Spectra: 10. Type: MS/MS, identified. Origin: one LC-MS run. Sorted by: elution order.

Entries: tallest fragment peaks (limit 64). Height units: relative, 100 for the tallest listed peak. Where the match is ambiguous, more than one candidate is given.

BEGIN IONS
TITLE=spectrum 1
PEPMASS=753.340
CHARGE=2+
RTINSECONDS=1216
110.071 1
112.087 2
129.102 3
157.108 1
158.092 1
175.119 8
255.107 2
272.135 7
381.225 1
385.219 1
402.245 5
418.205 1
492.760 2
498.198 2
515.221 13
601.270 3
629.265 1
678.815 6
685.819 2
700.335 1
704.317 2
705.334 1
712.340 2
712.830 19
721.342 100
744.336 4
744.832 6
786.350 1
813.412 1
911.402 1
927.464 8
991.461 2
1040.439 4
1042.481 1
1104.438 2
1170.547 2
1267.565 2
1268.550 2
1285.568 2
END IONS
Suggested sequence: RDQDNM[Oxidation]QAELNR
Estimated probability: 90%
Chemical formula: C57H96N22O24S
Calculated mass: 1504.6689 Da
Bond coverage: 5 of 11
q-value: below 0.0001
Protein match: Kinesin-1 heavy chain (KIF5B, P33176)
Position in protein: 465-476
Order not shown by the fragments: R1-D2, Q3-D4, M6-E9, L10-N11
Fragment annotation:
mz,ion
112.087,immonium R-NH3
157.108,y1-H2O
158.092,y1-NH3
175.119,y1
255.107,b2-NH3
272.135,b2
385.219,y3-NH3
402.245,y3
498.198,b4-NH3
515.221,b4
601.270,a5
629.265,b5
721.342,precursor-CH4SO++
744.336,precursor-H2O++
744.832,precursor-NH3++
911.402,b8-CH4SO
927.464,y8-CH4SO
991.461,y8
1040.439,b9-CH4SO
1104.438,b9
1170.547,y10-CH4SO
1267.565,b11-CH4SO
1285.568,y11-CH4SO

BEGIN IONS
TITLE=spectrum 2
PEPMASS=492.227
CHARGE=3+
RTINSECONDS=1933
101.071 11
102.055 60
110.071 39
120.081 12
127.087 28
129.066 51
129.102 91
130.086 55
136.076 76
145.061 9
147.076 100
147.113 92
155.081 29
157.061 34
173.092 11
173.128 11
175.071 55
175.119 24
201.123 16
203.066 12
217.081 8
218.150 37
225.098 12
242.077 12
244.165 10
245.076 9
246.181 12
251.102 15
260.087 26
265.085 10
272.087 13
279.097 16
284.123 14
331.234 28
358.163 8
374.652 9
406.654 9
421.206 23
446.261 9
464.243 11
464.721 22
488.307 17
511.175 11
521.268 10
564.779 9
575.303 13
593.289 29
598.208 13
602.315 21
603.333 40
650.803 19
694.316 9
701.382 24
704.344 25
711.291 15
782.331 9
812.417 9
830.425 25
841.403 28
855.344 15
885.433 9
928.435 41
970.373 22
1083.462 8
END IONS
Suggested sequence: SSDGSLSHEEDLAK
Estimated probability: 99%
Chemical formula: C59H95N17O27
Calculated mass: 1473.6583 Da
Bond coverage: 13 of 13
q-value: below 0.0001
Protein match: Liprin-alpha-1 (PPFIA1, Q13136)
Position in protein: 238-251
Order not shown by the fragments: none
Fragment annotation:
mz,ion
102.055,immonium E
110.071,immonium H
129.102,y1-H2O
130.086,y1-NH3
145.061,internal GS
147.076,a2
147.113,y1
157.061,b2-H2O
175.071,b2
201.123,y2-NH3
203.066,internal SD
217.081,internal ED-CO
218.150,y2
225.098,internal SH
242.077,internal SDG-H2O
245.076,internal ED
260.087,internal SDG
272.087,b3-H2O
331.234,y3
358.163,internal EDL
421.206,y7++
446.261,y4
464.721,y8++
511.175,internal HEED
521.268,y9++
564.779,y10++
575.303,y5
593.289,y11++
650.803,y12++
694.316,y13++
704.344,y6
841.403,y7
928.435,y8

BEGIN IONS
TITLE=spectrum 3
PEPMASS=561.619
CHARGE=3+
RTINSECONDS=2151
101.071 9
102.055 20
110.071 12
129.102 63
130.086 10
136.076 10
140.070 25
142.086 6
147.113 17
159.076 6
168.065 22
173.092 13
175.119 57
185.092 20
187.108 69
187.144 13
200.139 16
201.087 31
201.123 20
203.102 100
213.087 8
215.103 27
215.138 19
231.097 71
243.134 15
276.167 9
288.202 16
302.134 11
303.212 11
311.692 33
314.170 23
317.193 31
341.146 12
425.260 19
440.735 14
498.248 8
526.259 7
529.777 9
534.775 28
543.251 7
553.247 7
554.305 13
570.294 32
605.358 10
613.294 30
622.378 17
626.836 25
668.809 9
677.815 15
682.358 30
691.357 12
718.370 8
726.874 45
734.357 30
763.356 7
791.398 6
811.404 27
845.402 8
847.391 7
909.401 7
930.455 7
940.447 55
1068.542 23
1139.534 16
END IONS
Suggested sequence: TEAELAKEEQEHLR
Estimated probability: 99%
Chemical formula: C70H115N21O27
Calculated mass: 1681.8271 Da
Bond coverage: 13 of 13
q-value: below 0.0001
Protein match: Nucleolar protein 14 (NOP14, P78316)
Position in protein: 274-287
Order not shown by the fragments: none
Fragment annotation:
mz,ion
101.071,immonium Q
102.055,immonium E
110.071,immonium H
173.092,internal EA-CO
175.119,y1
200.139,internal AK
201.087,internal EA
203.102,a2
213.087,b2-H2O
215.138,internal EL-CO
231.097,b2
243.134,internal EL
288.202,y2
302.134,b3
314.170,internal AEL
425.260,y3
534.775,y8++
554.305,y4
570.294,y9++
626.836,y10++
682.358,y5
691.357,y11++
726.874,y12++
791.398,y13++
811.404,y6
940.447,y7
1068.542,y8

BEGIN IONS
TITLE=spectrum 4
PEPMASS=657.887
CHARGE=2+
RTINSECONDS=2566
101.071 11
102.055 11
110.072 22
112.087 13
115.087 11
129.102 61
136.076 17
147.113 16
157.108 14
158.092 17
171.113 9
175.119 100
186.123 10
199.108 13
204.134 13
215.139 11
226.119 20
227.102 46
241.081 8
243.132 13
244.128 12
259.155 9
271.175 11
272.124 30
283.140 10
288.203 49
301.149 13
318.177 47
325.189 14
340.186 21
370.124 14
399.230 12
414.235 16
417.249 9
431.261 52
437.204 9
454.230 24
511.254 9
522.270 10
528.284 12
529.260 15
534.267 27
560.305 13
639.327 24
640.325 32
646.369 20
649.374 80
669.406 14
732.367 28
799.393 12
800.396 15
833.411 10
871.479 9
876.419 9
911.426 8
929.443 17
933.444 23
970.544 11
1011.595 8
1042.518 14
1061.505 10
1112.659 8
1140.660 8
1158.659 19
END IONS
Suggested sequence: RFLTQPQVVAR
Estimated probability: 99%
Chemical formula: C59H99N19O15
Calculated mass: 1313.7568 Da
Bond coverage: 7 of 10
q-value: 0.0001
Protein match: Synaptogyrin-2 (SYNGR2, O43760)
Position in protein: 19-29
Order not shown by the fragments: L3-T4, P6-Q7, V9-A10
Fragment annotation:
mz,ion
101.071,immonium Q
112.087,immonium R-NH3
157.108,y1-H2O
158.092,y1-NH3
175.119,y1
325.189,internal PQV
399.230,y7++
646.369,b5
649.374,precursor-NH3++
669.406,y6
871.479,b7
970.544,b8
1011.595,y9
1112.659,a10
1140.660,b10
1158.659,y10

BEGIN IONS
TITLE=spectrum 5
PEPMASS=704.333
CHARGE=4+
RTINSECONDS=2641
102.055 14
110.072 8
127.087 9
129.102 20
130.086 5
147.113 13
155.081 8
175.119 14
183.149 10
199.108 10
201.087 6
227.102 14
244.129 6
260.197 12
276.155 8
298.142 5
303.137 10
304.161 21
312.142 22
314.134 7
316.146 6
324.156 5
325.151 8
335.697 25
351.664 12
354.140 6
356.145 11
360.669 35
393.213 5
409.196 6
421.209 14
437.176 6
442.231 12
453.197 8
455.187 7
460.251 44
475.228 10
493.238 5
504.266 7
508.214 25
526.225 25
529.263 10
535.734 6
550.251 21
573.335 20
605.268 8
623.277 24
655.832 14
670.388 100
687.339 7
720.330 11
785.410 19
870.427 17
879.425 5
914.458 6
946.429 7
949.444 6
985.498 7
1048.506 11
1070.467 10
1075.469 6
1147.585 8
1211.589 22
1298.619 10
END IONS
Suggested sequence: SEHTAPPPEEPTDKSPEAEDPLGVER
Estimated probability: 99%
Chemical formula: C119H184N32O47
Calculated mass: 2813.2992 Da
Bond coverage: 18 of 25
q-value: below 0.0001
Protein match: Zinc finger protein 512B (ZNF512B, Q96KM6)
Position in protein: 651-676
Order not shown by the fragments: S1-H3, P11-K14, P16-E17, G23-V24
Fragment annotation:
mz,ion
102.055,immonium E
110.072,immonium H
175.119,y1
199.108,internal PT
201.087,internal EA
227.102,internal PE
244.129,internal DK
298.142,internal PEA
303.137,b6-H2O++
304.161,y2
312.142,b6++
314.134,internal PTD
324.156,internal PPE
335.697,y6++
351.664,b7-H2O++
354.140,b3
356.145,internal PEE
360.669,b7++
393.213,y7++
409.196,b8++
421.209,internal PPPE
437.176,b4-H2O
442.231,internal PTDK
453.197,internal PPEE
455.187,b4
460.251,y4
508.214,b5-H2O
526.225,b5
529.263,internal PTDKS
550.251,internal PPPEE
573.335,y5
605.268,b6-H2O
623.277,b6
670.388,y6
720.330,b7
785.410,y7
870.427,y16++
914.458,y8
946.429,b9
985.498,y9
1075.469,b10
1211.589,y11
1298.619,y12

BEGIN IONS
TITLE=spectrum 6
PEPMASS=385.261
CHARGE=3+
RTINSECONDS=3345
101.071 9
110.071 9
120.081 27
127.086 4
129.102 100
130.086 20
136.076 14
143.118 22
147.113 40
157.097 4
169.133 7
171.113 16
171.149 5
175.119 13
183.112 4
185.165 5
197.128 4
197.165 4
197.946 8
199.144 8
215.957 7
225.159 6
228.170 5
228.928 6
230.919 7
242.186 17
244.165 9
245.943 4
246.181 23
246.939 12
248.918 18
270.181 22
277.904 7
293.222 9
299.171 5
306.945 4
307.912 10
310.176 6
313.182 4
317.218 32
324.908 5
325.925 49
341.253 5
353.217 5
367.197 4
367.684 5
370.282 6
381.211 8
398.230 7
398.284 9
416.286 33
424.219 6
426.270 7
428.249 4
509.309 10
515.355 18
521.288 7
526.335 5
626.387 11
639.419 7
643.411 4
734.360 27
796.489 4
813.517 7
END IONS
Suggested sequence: LKVGLQVVAVK
Estimated probability: 99%
Chemical formula: C54H100N14O13
Calculated mass: 1152.7594 Da
Bond coverage: 8 of 10
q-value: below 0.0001
Protein match: 60 kDa heat shock protein, mitochondrial (HSPD1, P10809)
Position in protein: 291-301
Order not shown by the fragments: L1-K2, G4-L5
Fragment annotation:
mz,ion
101.071,immonium Q
129.102,y1-H2O
130.086,y1-NH3
147.113,y1
225.159,b2-NH3
228.170,y2-H2O
242.186,b2
246.181,y2
270.181,internal VGL
299.171,internal GLQ
317.218,y3
341.253,b3
416.286,y4
515.355,y5
626.387,y6-NH3
639.419,b6
643.411,y6
796.489,y8-NH3
813.517,y8

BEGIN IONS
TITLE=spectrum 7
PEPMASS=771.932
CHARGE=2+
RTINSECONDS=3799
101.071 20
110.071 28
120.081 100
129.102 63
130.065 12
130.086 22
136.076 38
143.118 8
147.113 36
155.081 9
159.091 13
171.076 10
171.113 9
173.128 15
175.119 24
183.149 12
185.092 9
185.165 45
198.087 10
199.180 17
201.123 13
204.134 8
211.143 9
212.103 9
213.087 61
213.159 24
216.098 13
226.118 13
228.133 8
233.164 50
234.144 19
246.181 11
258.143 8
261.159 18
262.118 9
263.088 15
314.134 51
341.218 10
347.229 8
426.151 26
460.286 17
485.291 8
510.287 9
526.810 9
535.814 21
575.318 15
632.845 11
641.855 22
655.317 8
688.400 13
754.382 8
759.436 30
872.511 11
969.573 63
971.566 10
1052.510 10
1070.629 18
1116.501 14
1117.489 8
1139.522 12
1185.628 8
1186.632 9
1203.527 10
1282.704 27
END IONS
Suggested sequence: LFPDTPLALDANKK
Estimated probability: 99%
Chemical formula: C71H115N17O21
Calculated mass: 1541.8453 Da
Bond coverage: 9 of 13
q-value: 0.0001
Protein match: Interleukin enhancer-binding factor 3 (ILF3, Q12906)
Position in protein: 588-601
Order not shown by the fragments: L1-F2, P3-D4, A11-K13
Fragment annotation:
mz,ion
120.081,immonium F
129.102,y1-H2O
130.086,y1-NH3
147.113,y1
233.164,a2
261.159,b2
314.134,internal PDT
460.286,y4
485.291,y9++
526.810,y10-H2O++
535.814,y10++
575.318,y5
632.845,y12-H2O++
641.855,y12++
688.400,y6
759.436,y7
872.511,y8
969.573,y9
1070.629,y10
1282.704,y12

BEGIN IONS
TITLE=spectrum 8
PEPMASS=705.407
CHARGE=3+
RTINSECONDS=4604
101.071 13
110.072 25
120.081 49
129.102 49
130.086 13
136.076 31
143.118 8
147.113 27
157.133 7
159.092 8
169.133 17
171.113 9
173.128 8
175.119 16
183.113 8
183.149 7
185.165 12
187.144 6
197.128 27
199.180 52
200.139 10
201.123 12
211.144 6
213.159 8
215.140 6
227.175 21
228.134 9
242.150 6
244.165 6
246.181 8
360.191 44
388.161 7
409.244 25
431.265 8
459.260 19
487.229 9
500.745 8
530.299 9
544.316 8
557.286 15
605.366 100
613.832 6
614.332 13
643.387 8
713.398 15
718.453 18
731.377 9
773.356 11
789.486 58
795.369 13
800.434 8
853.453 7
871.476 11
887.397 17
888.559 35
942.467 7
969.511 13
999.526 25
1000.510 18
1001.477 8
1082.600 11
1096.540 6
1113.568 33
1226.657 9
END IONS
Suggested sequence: LLSYHVSAQNLVAIPVYVK
Estimated probability: 99%
Chemical formula: C100H160N24O26
Calculated mass: 2113.1936 Da
Bond coverage: 14 of 18
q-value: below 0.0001
Protein match: AP-3 complex subunit mu-2 (AP3M2, P53677)
Position in protein: 259-277
Order not shown by the fragments: S3-H5, P15-V16
Fragment annotation:
mz,ion
101.071,immonium Q
110.072,immonium H
129.102,y1-H2O
130.086,y1-NH3
136.076,immonium Y
143.118,internal VA-CO
147.113,y1
169.133,internal PV-CO
171.113,internal VA
173.128,internal LS-CO
183.113,internal LS-H2O
183.149,internal IP-CO
185.165,internal LV-CO
197.128,internal PV
199.180,a2
200.139,internal NL-CO
201.123,internal LS
211.144,internal IP
213.159,internal LV
227.175,b2
228.134,internal NL
246.181,y2
360.191,internal PVY
388.161,internal SYH
409.244,y3
459.260,b4-H2O
487.229,internal SYHV
557.286,b10++
605.366,y5
613.832,b11++
614.332,b5
713.398,b6
718.453,y6
789.486,y7
800.434,b7
853.453,b8-H2O
871.476,b8
888.559,y8
999.526,b9
1096.540,b10-NH3
1113.568,b10
1226.657,b11

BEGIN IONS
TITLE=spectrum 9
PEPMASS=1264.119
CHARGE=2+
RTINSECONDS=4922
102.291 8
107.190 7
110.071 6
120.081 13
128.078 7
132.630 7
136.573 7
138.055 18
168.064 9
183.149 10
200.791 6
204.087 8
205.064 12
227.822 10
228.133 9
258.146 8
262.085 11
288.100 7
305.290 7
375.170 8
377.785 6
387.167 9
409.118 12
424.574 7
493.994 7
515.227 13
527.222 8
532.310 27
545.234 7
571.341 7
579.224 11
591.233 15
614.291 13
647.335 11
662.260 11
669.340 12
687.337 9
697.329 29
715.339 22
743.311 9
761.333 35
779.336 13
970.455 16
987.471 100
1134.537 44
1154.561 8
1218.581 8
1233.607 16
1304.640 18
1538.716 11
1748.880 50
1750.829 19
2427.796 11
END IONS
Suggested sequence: GIGM[Oxidation]GM[Oxidation]TVPISFAVFPNEDGSLQK
Estimated probability: 90%
Chemical formula: C111H175N27O36S2
Calculated mass: 2526.2134 Da
Bond coverage: 10 of 23
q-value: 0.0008
Protein match: Heme-binding protein 1 (HEBP1, Q9NRV9)
Position in protein: 73-96
Order not shown by the fragments: G1-G3, G5-M6, T7-V8, P9-F12, P16-E18, G20-K24
Fragment annotation:
mz,ion
120.081,immonium F
205.064,internal GM[Oxidation]
228.133,b3
258.146,y2-NH3
262.085,internal GM[Oxidation]G
375.170,b4
409.118,internal GM[Oxidation]GM[Oxidation]
515.227,b6-CH4SO
532.310,y5
579.224,b6
647.335,y6
662.260,b7-H2O
715.339,b8-CH4SO
761.333,b8-H2O
779.336,b8
970.455,y9-NH3
987.471,y9
1134.537,y10
1233.607,y11
1304.640,y12
1748.880,y16

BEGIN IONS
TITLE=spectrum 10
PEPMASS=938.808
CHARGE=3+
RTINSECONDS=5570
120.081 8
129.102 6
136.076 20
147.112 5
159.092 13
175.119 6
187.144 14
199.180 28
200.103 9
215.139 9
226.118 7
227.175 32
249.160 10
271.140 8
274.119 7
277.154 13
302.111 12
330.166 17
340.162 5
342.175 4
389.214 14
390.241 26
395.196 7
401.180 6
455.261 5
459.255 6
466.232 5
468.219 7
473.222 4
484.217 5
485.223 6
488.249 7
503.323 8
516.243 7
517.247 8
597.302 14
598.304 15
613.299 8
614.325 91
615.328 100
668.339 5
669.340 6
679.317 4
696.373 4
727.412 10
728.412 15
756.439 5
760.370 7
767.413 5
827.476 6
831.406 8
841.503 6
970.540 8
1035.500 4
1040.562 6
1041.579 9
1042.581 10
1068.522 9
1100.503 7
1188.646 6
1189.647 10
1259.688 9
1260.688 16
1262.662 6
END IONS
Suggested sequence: ILYLINQGEHLGTTEATEAFFAM[Oxidation]TK
Estimated probability: 90%
Chemical formula: C127H196N30O40S
Calculated mass: 2813.3946 Da
Bond coverage: 9 of 24
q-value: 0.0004
Protein match: Coatomer subunit gamma-1 (COPG1, Q9Y678)
Position in protein: 51-75
Order not shown by the fragments: I5-E18, M23-T24
Fragment annotation:
mz,ion
120.081,immonium F
129.102,y1-H2O
136.076,immonium Y
147.112,y1
199.180,a2
227.175,b2
390.241,b3
395.196,y3
466.232,y4
503.323,b4
613.299,y5
696.373,y6-CH4SO
760.370,y6
767.413,y7-CH4SO
831.406,y7

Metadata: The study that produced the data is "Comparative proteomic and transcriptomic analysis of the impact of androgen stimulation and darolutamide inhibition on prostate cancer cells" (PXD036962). Taxon: Homo sapiens. Conditions of this sample: strain: VCaP; material: prostate cancer cell line. The digest was prepared with trypsin. MS instrument: Q Exactive Plus | fragmentation: HCD.